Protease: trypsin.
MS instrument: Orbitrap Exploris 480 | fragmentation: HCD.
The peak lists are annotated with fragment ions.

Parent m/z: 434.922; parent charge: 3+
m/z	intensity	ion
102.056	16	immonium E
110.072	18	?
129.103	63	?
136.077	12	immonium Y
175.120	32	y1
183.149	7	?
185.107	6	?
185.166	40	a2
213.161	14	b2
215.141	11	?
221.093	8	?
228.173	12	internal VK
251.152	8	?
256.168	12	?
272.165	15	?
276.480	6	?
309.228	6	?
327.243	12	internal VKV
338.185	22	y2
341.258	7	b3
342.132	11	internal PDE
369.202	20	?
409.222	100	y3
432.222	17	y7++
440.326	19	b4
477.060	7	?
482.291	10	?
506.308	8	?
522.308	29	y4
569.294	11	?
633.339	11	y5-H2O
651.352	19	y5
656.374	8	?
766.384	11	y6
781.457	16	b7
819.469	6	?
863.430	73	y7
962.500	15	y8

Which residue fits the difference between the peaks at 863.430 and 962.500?
The residue matching the gap of 99.070 is valine (V), residue mass 99.068.

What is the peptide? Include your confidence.
LVKVPDEIAYR
ID confidence: secure, 99%
Lower-ranked matches: none

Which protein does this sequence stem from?
Phosphoenolpyruvate synthase (C3Y92_12885, A0A4P6HLI7, Solidesulfovibrio carbinolicus), residues 381 to 391.

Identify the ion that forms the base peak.
m/z 409.222 is labelled y3, which refers to the last 3 residues (AYR), charge 1+.